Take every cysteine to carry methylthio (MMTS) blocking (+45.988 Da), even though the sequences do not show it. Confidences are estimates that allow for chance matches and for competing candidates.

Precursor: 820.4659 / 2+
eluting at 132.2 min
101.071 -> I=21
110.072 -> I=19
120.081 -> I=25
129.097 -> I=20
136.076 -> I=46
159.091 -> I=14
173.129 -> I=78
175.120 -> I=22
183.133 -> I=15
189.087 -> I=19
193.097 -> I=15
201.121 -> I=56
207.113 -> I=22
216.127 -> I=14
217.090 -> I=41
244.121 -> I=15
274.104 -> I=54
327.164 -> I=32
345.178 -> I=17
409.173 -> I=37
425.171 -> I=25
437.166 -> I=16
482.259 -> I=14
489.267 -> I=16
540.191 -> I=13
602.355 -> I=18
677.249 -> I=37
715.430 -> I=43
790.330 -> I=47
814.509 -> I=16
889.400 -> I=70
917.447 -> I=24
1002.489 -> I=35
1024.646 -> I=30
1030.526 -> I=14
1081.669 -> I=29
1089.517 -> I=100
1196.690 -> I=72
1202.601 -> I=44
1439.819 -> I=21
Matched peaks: 489.267 (y4), 602.355 (y5), 715.430 (y6), 814.509 (y7), 1024.646 (y9), 1081.669 (y10), 1196.690 (y11), 1439.819 (y14), 201.121 (b2), 345.178 (b4), 327.164 (b4-H2O), 173.129 (a2), 101.071 (imm Q)
Match: TVSGVN[+0.9840]GPLVILDQVK
Estimated probability: 0.99
Not ruled out: none
Modifications: deamidation on N6; Formula: C73H126N18O24; Calculated mass: 1638.9192 Da; Precursor mass error: -1.2 ppm; Share of listed intensity explained: 36%; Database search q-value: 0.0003; Observed mass: 1638.917 Da; Order not shown by the fragments: T1-V2, S3-G4, P8-L9, D13-K16

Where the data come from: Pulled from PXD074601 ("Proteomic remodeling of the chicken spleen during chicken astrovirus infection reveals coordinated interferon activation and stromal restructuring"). Sample source (organism): Gallus gallus. Protein cleavage by trypsin. Instrument | Q Exactive.